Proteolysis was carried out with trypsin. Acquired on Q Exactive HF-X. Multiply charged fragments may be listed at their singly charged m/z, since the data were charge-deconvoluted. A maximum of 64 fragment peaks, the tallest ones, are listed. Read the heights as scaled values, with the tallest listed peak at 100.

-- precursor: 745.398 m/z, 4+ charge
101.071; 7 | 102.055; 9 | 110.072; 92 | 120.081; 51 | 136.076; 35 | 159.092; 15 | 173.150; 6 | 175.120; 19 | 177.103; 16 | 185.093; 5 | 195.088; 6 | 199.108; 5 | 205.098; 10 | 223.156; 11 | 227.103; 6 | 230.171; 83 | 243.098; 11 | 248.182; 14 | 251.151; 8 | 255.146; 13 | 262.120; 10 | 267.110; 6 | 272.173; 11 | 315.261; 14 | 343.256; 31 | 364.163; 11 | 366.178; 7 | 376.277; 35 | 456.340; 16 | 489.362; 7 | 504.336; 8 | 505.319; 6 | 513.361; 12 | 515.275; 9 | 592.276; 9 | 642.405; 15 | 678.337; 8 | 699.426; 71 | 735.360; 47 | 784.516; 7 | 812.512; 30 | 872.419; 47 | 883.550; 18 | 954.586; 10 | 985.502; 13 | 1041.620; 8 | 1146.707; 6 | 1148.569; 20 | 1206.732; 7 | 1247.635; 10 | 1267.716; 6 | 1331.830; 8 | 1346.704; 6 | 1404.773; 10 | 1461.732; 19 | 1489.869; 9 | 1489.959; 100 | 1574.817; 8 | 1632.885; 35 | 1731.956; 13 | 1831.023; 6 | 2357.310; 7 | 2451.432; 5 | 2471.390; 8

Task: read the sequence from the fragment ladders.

Precursor at m/z 745.398 and 4+, hence neutral mass 2977.563 Da.

With water plus a proton (19.018) as the starting point, the y ladder from the C-terminus reads:
y1 175.120: +156.102 = R
y2 272.173: +97.053 = P
y4 515.275: +243.102 = tentatively D + Q, or E + N, or G + W, order unknown
y5 678.337: +163.062 = Y
y6 735.360: +57.023 = G
y7 872.419: +137.059 = H
y8 985.502: +113.083 = L/I
y9 1148.569: +163.067 = Y
y10 1247.635: +99.066 = V
y11 1346.704: +99.069 = V
y12 1461.732: +115.028 = D
y13 1574.817: +113.085 = L/I
Intact peptide (MH+) less the final y ion: 1403.75 = unidentified residues

Series: b; read from: N-terminus; start: a proton (1.007):
b1 343.256: +342.249 = L/I with the terminal +229.16
b2 456.340: +113.084 = L/I
b3 513.361: +57.021 = G
b4 642.405: +129.044 = E
b5 699.426: +57.021 = G
b6 812.512: +113.086 = L/I
b7 883.550: +71.038 = A
b8 954.586: +71.036 = A
b9 1041.620: +87.034 = S
b11 1267.716: +226.096 = tentatively E + P, order unknown
b12 1404.773: +137.057 = H
b14 1632.885: +228.112 = tentatively D + L/I, or E + V, or M + P, order unknown
b15 1731.956: +99.071 = V
b16 1831.023: +99.067 = V

Reading, N- to C-terminus: (+229.16)-LLGEGLAAS<gap 226.096>HLDVVYLHGY<gap 243.102>PR (unresolved stretches are given as masses). Mass does not tell L from I, so L stands for either.

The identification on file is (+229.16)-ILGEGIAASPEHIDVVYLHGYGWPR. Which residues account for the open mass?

226.096 = PE (calculated 226.095)
243.102 = GW (calculated 243.101)
Calculated mass 2977.565 Da; observed 2977.563 Da.

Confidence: confident, 99%
Assignments: 110.072 H immonium, 230.171 cleaved tag, 699.426 b5, 735.360 y6, 872.419 y7, 1632.885 b14, 136.076 Y immonium, 343.256 b1, 812.512 b6, 1148.569 y9, 175.120 y1, 1461.732 y12, 883.550 b7, 456.340 b2, 642.405 b4, 159.092 W immonium, 315.261 a1, 255.146 y2-NH3, 1731.956 b15, 985.502 y8, 513.361 b3, 364.163 internal-PEH, 223.156 internal-HI-CO, 272.173 y2, 1247.635 y10, 954.586 b8, 1404.773 b12, 592.276 internal-PEHID, 102.055 E immonium, 515.275 y4, 1574.817 y13, 678.337 y5, 251.151 internal-HI, 1041.620 b9, 366.178 internal-HID, 784.516 a6, 267.110 internal-EH, 1831.023 b16, 1267.716 b11, 227.103 internal-PE, 1346.704 y11, 195.088 internal-HG, 199.108 internal-PE-CO, 185.093 internal-SP